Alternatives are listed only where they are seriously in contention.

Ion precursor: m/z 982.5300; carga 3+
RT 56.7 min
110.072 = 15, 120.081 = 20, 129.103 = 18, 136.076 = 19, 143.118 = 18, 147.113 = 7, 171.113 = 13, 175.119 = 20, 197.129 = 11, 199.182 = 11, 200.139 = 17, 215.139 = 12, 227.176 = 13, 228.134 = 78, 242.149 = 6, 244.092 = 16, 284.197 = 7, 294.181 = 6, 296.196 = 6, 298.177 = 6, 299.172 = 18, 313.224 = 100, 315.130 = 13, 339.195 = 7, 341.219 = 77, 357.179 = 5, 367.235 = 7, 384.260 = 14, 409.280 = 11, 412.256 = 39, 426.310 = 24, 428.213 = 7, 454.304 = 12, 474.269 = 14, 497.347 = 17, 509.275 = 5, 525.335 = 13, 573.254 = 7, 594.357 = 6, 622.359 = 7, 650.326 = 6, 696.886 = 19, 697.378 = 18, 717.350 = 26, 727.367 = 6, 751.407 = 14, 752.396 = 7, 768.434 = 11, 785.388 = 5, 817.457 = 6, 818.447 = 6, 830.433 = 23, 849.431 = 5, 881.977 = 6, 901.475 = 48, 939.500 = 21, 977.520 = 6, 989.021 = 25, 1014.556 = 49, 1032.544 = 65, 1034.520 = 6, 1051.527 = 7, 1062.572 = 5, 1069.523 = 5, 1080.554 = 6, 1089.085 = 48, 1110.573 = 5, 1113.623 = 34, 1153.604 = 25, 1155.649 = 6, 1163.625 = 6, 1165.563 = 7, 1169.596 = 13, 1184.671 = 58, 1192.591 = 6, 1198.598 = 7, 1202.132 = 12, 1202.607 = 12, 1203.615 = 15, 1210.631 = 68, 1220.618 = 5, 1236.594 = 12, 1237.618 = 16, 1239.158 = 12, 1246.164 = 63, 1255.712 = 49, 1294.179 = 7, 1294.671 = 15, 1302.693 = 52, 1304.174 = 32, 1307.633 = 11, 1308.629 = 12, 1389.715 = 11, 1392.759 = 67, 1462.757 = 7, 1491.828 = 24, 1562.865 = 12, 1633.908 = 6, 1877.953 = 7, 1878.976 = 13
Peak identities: 110.072 = immonium H | 143.118 = a2 | 171.113 = b2 | 175.119 = y1 | 199.182 = internal IL-CO | 200.139 = a3 | 227.176 = internal IL | 228.134 = b3 | 242.149 = internal AAV | 244.092 = internal NE | 284.197 = internal GIL | 299.172 = internal LAN | 313.224 = a4 | 315.130 = internal ANE | 341.219 = b4 | 357.179 = internal NEL | 412.256 = internal ILAN | 426.310 = a5 | 428.213 = internal LANE | 454.304 = b5 | 474.269 = y4 | 497.347 = a6 | 525.335 = b6 | 622.359 = b7-NH3 | 696.886 = y13++ | 717.350 = y6 | 751.407 = b8-NH3 | 768.434 = b8 | 817.457 = y16++ | 830.433 = y7 | 881.977 = y17++ | 901.475 = y8 | 939.500 = y18++ | 989.021 = y19++ | 1014.556 = y9 | 1032.544 = y20++ | 1080.554 = y21-NH3++ | 1089.085 = y21++ | 1113.623 = y10 | 1153.604 = y22++ | 1184.671 = y11 | 1202.132 = y23-NH3++ | 1210.631 = y23++ | 1237.618 = y24-NH3++ | 1246.164 = y24++ | 1255.712 = y12 | 1294.179 = y25-NH3++ | 1294.671 = b13-NH3 | 1302.693 = y25++ | 1392.759 = y13 | 1491.828 = y14 | 1562.865 = y15 | 1633.908 = y16 | 1877.953 = y18
Proposed peptide: IGGILANELSVDEAAVHAAVLAINEAVER with an M+1 precursor, good
PTMs: none
From protein: Ras GTPase-activating-like protein IQGAP3 (IQGAP3, Q86VI3)

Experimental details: Sampled organism(s): Homo sapiens. Digested with trypsin. Fragmented by HCD.